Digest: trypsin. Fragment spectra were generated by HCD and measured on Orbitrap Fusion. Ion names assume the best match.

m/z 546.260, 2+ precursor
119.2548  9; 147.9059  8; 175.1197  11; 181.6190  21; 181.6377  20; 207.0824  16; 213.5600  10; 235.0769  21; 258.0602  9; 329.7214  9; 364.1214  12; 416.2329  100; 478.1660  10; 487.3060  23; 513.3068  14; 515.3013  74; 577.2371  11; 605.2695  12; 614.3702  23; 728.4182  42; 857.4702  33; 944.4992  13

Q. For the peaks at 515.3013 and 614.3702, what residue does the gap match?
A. The separation is 99.0689, consistent with valine (V) at residue mass 99.0684.

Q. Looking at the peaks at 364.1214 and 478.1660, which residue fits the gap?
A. The spacing of 114.0446 matches asparagine (N), whose residue mass is 114.0429.

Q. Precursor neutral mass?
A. 1090.505 Da [(m/z − 1.00728) × 2].

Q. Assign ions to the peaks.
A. 175.1197 (y1), 207.0824 (a2), 235.0769 (b2), 364.1214 (b3), 416.2329 (y4), 478.1660 (b4), 515.3013 (y5), 577.2371 (b5), 614.3702 (y6), 728.4182 (y7), 857.4702 (y8), 944.4992 (y9)

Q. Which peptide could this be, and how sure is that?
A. M[Oxidation]SENVVPSGR
Certainty: very high, 99%

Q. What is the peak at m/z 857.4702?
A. m/z 857.4702 represents y8, namely the last 8 residues (ENVVPSGR), charge 1+.

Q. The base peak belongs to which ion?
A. That's y4 at m/z 416.2329, in other words the last 4 residues (PSGR), charge 1+.

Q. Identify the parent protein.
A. Phototropin-1 (PHOT1, O48963), residues 375 to 384 (shared; other genes: 3).